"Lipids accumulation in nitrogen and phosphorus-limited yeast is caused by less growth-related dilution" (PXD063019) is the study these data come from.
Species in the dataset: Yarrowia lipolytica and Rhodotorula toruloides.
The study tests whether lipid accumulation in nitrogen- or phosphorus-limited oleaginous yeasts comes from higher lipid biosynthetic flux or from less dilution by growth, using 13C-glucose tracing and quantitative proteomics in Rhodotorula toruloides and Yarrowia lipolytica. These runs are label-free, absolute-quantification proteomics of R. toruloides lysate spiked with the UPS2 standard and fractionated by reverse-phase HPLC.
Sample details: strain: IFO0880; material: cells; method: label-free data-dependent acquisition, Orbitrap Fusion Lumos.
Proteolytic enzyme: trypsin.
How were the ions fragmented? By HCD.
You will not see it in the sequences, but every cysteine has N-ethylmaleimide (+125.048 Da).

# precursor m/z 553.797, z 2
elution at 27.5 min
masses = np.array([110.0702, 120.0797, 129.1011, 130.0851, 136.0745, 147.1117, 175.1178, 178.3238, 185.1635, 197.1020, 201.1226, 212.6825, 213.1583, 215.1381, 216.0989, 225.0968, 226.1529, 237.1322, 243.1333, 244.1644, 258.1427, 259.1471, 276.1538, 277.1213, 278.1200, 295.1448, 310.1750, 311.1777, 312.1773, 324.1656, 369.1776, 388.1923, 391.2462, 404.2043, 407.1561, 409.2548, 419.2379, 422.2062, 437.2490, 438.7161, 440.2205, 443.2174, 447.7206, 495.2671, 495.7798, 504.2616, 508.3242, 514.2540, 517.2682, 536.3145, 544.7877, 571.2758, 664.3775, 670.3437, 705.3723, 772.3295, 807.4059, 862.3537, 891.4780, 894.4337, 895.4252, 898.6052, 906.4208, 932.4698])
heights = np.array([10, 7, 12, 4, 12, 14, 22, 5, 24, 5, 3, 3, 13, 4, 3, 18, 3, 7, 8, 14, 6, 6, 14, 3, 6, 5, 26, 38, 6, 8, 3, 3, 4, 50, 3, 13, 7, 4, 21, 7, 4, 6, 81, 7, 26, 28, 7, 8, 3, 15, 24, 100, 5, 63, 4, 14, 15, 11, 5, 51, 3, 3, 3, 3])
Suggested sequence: VLSHVGAMHR (0.99)
Calculated mass: 1105.5815 Da
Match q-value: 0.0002
Observed mass: 1105.579 Da
Termini: one end was not made by the enzyme
Residues whose order the peaks leave open: none
Assigned peaks:
mz,ion
110.0702,imm H
175.1178,y1
185.1635,a2
197.1020,int SH-CO
201.1226,int LS
213.1583,b2
225.0968,int SH
237.1322,int HV
312.1773,y2
324.1656,int SHV
404.2043,y7++
409.2548,a4
419.2379,b4-H2O
437.2490,b4
438.7161,y8-H2O++
443.2174,y3
447.7206,y8++
504.2616,y9++
508.3242,a5
514.2540,y4
536.3145,b5
544.7877,precursor-H2O++
571.2758,y5
664.3775,b7
670.3437,y6
807.4059,y7
894.4337,y8
932.4698,b9